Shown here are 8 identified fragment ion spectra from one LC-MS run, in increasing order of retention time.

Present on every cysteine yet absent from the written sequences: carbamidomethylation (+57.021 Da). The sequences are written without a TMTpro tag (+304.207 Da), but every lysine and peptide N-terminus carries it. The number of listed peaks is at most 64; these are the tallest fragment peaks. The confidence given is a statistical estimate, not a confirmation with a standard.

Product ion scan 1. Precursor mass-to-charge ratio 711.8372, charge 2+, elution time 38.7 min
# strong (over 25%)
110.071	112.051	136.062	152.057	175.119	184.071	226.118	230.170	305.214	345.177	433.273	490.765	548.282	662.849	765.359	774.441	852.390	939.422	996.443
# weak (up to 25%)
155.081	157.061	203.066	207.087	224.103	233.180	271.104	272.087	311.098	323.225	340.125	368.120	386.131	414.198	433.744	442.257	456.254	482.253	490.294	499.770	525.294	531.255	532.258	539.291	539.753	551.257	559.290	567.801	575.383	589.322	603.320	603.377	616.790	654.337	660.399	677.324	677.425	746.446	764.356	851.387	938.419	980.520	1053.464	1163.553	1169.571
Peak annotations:
y4+ 345.177
b1+ 433.273
b2+ 490.294
b3+ 603.377
b4+ 660.399
b5+ 774.441
b6++ 456.254
b7++ 539.753
b9++ 616.790
y5-H3PO4+ 414.198
y6-H3PO4+ 551.257
b7-H3PO4+ 980.520
b7-H3PO4++ 490.765
b8-H3PO4++ 539.291
b9-H3PO4++ 567.801
b10-H3PO4++ 603.320
a3+ 575.383
a5+ 746.446
precursor-H3PO4++ 662.849
internal PGA 226.118
imm H 110.071
intact tag 305.214
Rank 1: QGLGNHS[Phospho]PGAT (99%)

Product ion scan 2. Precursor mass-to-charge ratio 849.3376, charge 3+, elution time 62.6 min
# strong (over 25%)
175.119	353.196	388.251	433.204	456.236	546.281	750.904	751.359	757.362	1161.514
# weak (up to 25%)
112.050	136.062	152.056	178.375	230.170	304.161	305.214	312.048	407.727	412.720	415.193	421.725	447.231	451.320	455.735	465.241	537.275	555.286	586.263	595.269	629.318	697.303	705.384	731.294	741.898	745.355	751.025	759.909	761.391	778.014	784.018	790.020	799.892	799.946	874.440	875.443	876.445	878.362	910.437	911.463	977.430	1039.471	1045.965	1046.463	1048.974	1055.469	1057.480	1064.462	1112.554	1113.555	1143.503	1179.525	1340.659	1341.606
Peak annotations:
y1+ 175.119
y2+ 304.161
y3+ 433.204
b3+ 705.384
b3++ 353.196
b4++ 421.725
y3-H2O+ 415.193
y6-H3PO4+ 731.294
y7-H3PO4+ 878.362
y8-H3PO4+ 977.430
y9-H3PO4+ 1064.462
y10-H3PO4+ 1161.514
b4-H2O++ 412.720
b5-H3PO4+ 911.463
b5-H3PO4++ 456.236
b7-H3PO4++ 595.269
intact tag 305.214
Rank 1: ERDHS[Phospho]PT[Phospho]PSVFNS[Phospho]DEER (99%)

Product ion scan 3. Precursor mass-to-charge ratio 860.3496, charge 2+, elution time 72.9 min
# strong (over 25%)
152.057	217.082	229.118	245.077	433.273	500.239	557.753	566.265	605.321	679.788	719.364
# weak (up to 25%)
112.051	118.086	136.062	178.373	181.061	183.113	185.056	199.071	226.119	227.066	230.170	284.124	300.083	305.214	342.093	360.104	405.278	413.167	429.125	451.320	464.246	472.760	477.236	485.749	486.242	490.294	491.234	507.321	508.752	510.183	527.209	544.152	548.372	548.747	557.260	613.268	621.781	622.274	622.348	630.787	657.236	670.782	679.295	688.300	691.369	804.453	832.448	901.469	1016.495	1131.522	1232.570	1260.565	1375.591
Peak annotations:
y1+ 118.086
b1+ 433.273
b2+ 490.294
b3+ 605.321
b4+ 719.364
b5+ 832.448
y2-H2O+ 229.118
b6-H3PO4+ 901.469
b7-H3PO4+ 1016.495
b8-H3PO4+ 1131.522
b9-H3PO4+ 1260.565
b10-H3PO4+ 1375.591
a1+ 405.278
a4+ 691.369
a5+ 804.453
internal DDE-H2O 342.093
internal DDE 360.104
intact tag 305.214
Rank 1: QGDNIS[Phospho]DDEDEV (99%)

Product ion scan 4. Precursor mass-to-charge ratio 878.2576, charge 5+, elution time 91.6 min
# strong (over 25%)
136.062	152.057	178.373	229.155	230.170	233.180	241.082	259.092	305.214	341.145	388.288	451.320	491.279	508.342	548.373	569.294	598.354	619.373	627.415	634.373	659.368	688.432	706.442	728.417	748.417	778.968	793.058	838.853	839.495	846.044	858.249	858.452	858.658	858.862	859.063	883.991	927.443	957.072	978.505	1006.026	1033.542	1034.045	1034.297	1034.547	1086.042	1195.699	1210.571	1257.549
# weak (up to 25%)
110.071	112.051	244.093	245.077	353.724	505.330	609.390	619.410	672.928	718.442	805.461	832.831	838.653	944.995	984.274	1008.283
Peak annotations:
y2+ 229.155
y5+ 569.294
y8+ 1195.699
y8++ 598.354
y12++ 957.072
b2+ 505.330
b3+ 634.373
b4+ 748.417
b6+ 978.505
b10++ 883.991
b12++ 1006.026
b13++ 1086.042
precursor-H3PO4^5 858.658
internal PDQ 341.145
internal KPP 627.415
internal PTSK 718.442
internal PPKPD 839.495
imm H 110.071
intact tag 305.214
precursor-H3PO4^5 isotope 858.862
precursor-H3PO4^5 2nd isotope 859.063
Rank 1: SLENETLNKEEDCHS[Phospho]PTSKPPKPDQPL (85%)

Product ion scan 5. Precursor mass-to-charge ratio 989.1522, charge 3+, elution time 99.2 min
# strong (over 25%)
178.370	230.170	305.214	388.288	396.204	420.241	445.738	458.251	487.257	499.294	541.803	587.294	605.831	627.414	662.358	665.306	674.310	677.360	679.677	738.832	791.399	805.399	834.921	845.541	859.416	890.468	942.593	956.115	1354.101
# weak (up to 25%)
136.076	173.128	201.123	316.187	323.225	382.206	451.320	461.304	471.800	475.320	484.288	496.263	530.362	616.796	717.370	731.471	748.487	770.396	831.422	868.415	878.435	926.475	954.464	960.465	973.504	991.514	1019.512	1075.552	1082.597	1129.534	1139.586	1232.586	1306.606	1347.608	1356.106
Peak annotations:
b2+ 499.294
b3+ 662.358
b4+ 791.399
b4++ 396.204
b5+ 890.468
b5++ 445.738
b6+ 991.514
b6++ 496.263
b6-H2O+ 973.504
b6-H2O++ 487.257
b9-H3PO4+ 1232.586
b9-H3PO4++ 616.796
b10-H3PO4+ 1347.608
b10-H3PO4++ 674.310
b11-H3PO4++ 738.832
b15-H3PO4++ 1075.552
b16-H3PO4++ 1139.586
internal GKLQ 731.471
imm Y 136.076
intact tag 305.214
Rank 1: GHYEVTGS[Phospho]DDEAGKLQGSGVSLA (85%)

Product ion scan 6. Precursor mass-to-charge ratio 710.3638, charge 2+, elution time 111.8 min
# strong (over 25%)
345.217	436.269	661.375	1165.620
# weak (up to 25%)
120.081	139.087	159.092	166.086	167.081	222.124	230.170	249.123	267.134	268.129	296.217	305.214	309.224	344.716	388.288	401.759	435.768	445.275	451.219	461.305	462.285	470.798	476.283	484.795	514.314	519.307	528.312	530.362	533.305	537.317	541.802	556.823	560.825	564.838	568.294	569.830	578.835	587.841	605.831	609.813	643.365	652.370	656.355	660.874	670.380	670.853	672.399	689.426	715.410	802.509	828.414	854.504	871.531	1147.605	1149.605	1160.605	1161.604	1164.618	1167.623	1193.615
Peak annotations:
y1+ 166.086
y2+ 267.134
y4+ 451.219
b3+ 689.426
b4+ 802.509
b4++ 401.759
y2-H2O+ 249.123
b3-NH3+ 672.399
b5-H3PO4+ 871.531
b5-H3PO4++ 436.269
b6-H3PO4++ 484.795
b7-H3PO4++ 528.312
b7-H2O++ 568.294
b8-H3PO4++ 578.835
precursor-H3PO4++ 661.375
imm F 120.081
intact tag 305.214
Rank 1: RIDIS[Phospho]PSTF (99%)

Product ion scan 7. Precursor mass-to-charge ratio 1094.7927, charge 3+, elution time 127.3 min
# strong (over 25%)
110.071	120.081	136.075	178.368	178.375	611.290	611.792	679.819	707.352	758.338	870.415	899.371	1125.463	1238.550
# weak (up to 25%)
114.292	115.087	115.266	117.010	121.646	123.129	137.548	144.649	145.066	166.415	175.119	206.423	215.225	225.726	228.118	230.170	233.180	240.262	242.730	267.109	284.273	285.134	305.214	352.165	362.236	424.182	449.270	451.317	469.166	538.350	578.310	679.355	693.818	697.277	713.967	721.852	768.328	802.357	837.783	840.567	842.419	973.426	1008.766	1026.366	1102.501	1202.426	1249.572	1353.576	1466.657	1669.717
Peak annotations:
y1+ 175.119
y8+ 768.328
y9+ 899.371
y11+ 1125.463
y12+ 1238.550
y13+ 1353.576
y14+ 1466.657
b1+ 362.236
b2+ 449.270
b3+ 578.310
b4+ 707.352
b5+ 870.415
b7-H3PO4+ 1102.501
b8-H3PO4+ 1249.572
b9-H3PO4++ 693.818
b10-H3PO4++ 758.338
b14-H3PO4++ 973.426
a4+ 679.355
a5+ 842.419
internal HE 267.109
internal FH 285.134
internal HESD 469.166
imm H 110.071
imm F 120.081
imm Y 136.075
intact tag 305.214
Rank 1: GSEEYYS[Phospho]FHESDLDLPEMGSGSMSSR selected as M+1 (99%)

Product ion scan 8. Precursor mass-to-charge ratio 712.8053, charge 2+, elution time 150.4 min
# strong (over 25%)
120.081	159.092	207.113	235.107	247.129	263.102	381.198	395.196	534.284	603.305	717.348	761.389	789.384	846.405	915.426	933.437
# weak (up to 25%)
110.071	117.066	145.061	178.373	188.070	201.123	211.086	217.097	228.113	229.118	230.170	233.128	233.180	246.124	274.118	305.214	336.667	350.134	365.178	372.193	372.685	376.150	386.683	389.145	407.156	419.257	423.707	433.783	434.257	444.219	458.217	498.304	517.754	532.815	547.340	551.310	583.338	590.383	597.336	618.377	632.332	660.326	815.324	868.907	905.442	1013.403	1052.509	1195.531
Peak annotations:
y2+ 247.129
b1+ 419.257
b2+ 534.284
y2-H2O+ 229.118
b3-H3PO4+ 603.305
b4-H3PO4+ 789.384
b5-H3PO4+ 846.405
b6-H3PO4+ 933.437
b6-H2O+ 1013.403
b8-H3PO4+ 1195.531
internal SFD 350.134
internal GSFD 407.156
imm F 120.081
imm W 159.092
intact tag 305.214
Rank 1: NDS[Phospho]WGSFDL (99%)

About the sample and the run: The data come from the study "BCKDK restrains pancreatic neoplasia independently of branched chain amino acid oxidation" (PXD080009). Organism of origin: Mus musculus. The sample: material: pancreas tissue; extract: phosphopeptide enrichment (Fe-NTA). The peptides result from digestion with trypsin. Run on Orbitrap Fusion Lumos, fragmented with HCD.